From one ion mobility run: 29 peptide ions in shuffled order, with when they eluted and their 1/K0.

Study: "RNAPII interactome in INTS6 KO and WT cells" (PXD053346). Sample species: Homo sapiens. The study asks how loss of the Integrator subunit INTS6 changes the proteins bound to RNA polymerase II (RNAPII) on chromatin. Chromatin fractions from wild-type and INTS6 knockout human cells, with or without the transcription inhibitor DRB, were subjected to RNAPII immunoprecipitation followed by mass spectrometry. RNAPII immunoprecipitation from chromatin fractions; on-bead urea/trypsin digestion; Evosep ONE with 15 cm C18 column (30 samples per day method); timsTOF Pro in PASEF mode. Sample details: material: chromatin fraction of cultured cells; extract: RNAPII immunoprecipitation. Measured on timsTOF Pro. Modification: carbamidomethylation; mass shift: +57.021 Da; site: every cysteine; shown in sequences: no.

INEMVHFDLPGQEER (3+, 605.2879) RT 27.5 min; 1/K0 = 0.802
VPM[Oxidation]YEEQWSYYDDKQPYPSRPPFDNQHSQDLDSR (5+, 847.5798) RT 25.2 min; 1/K0 = 0.975
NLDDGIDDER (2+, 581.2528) RT 14.4 min; 1/K0 = 0.869
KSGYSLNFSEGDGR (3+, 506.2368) RT 17.7 min; 1/K0 = 0.824
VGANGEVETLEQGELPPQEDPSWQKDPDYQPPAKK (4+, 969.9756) RT 24.5 min; 1/K0 = 1.035
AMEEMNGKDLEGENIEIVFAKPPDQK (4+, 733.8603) RT 29.3 min; 1/K0 = 0.941
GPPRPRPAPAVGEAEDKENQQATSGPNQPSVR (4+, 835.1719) RT 12.2 min; 1/K0 = 0.894
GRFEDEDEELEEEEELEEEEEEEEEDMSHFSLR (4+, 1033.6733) RT 34.2 min; 1/K0 = 1.065
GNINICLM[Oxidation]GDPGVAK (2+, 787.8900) RT 24.0 min; 1/K0 = 1.035
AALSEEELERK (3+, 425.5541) RT 13.4 min; 1/K0 = 0.724
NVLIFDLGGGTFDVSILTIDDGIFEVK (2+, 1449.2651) RT 43.0 min; 1/K0 = 1.417
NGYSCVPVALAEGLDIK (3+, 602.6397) RT 36.9 min; 1/K0 = 0.885
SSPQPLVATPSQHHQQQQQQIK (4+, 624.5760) RT 11.4 min; 1/K0 = 0.854
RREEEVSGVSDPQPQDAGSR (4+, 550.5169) RT 9.9 min; 1/K0 = 0.824
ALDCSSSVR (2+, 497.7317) RT 8.7 min; 1/K0 = 0.810
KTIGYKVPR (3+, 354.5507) RT 9.4 min; 1/K0 = 0.715
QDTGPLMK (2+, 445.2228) RT 12.5 min; 1/K0 = 0.790
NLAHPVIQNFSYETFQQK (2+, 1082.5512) RT 27.4 min; 1/K0 = 1.206
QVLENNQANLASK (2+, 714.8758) RT 13.4 min; 1/K0 = 0.944
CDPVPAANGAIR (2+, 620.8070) RT 16.1 min; 1/K0 = 0.904
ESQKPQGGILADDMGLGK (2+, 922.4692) RT 23.2 min; 1/K0 = 1.082
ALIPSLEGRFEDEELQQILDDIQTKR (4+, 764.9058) RT 42.6 min; 1/K0 = 0.971
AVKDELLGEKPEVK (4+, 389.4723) RT 15.7 min; 1/K0 = 0.753
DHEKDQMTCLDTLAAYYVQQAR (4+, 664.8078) RT 35.4 min; 1/K0 = 0.902
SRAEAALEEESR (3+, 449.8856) RT 10.3 min; 1/K0 = 0.721
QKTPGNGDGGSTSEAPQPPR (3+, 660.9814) RT 9.2 min; 1/K0 = 0.918
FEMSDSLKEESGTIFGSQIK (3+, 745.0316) RT 31.2 min; 1/K0 = 0.993
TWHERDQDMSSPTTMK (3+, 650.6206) RT 12.2 min; 1/K0 = 0.831
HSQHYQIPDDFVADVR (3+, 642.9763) RT 23.9 min; 1/K0 = 0.855